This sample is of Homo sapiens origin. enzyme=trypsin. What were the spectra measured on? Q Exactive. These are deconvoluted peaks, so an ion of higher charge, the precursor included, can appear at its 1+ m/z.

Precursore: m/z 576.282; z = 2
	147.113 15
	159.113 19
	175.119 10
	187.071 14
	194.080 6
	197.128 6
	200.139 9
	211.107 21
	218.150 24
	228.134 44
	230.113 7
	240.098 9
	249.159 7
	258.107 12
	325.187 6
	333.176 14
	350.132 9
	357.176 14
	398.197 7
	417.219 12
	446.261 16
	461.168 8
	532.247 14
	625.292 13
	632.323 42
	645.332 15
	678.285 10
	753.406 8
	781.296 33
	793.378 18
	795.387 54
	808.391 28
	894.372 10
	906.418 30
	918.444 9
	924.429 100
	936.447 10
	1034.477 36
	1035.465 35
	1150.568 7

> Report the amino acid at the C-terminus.
Lysine, i.e. K.

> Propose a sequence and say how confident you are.
VQEYGELDAK
Match confidence: 0.99

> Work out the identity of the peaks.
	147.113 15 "y1"
	159.113 19 "?"
	175.119 10 "?"
	187.071 14 "int GE"
	194.080 6 "?"
	197.128 6 "?"
	200.139 9 "a2"
	211.107 21 "b2-NH3"
	218.150 24 "y2"
	228.134 44 "b2"
	230.113 7 "int QE-CO"
	240.098 9 "int QE-H2O"
	249.159 7 "?"
	258.107 12 "int QE"
	325.187 6 "?"
	333.176 14 "y3"
	350.132 9 "int EYG"
	357.176 14 "b3"
	398.197 7 "y7++"
	417.219 12 "?"
	446.261 16 "y4"
	461.168 8 "?"
	532.247 14 "?"
	625.292 13 "?"
	632.323 42 "y6"
	645.332 15 "?"
	678.285 10 "?"
	753.406 8 "?"
	781.296 33 "?"
	793.378 18 "?"
	795.387 54 "y7"
	808.391 28 "?"
	894.372 10 "?"
	906.418 30 "y8-H2O"
	918.444 9 "?"
	924.429 100 "y8"
	936.447 10 "?"
	1034.477 36 "y9-H2O"
	1035.465 35 "y9-NH3"
	1150.568 7 "?"

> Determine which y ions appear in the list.
y1, y2, y3, y4, y6, y7 and y8.